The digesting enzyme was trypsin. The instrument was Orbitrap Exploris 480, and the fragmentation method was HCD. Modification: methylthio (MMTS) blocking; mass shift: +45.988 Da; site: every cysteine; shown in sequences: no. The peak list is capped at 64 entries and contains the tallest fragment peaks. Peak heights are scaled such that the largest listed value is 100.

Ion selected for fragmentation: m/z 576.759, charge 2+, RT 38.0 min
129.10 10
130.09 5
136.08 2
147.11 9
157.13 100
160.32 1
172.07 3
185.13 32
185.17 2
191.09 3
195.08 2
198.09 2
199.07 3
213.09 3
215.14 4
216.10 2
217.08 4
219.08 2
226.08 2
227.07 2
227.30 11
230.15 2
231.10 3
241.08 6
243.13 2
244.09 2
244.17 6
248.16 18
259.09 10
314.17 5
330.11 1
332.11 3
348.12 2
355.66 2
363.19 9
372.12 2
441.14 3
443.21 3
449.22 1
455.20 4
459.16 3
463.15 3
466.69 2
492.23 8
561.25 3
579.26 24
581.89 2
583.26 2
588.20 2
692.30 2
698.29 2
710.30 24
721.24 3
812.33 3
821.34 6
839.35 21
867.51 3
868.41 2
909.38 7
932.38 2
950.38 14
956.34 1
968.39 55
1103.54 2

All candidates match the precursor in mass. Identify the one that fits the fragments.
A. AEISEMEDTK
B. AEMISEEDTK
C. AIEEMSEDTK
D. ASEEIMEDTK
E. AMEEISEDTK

It is C, AIEEMSEDTK. b and y ions matched in the spectrum: 6 for A, 4 for B, 12 for C, 4 for D and 5 for E.

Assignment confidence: 0.99
Identified fragments:
y1-H2O	129.10
y1-NH3	130.09
y1	147.11
a2	157.13
b2	185.13
int(MS-CO)	191.09
int(SE-H2O)	199.07
int(IE-CO)	215.14
int(SE)	217.08
int(MS)	219.08
y2-H2O	230.15
int(EE-CO)	231.10
int(EE-H2O)	241.08
int(IE)	243.13
y2	248.16
int(EE)	259.09
b3	314.17
int(EMS-H2O)	330.11
int(SED)	332.11
int(EMS)	348.12
y6++	355.66
y3	363.19
b4	443.21
int(MSED)	463.15
y4	492.23
y5-H2O	561.25
y5	579.26
y6-H2O	692.30
y6	710.30
y7-H2O	821.34
y7	839.35
y8-H2O	950.38
y8	968.39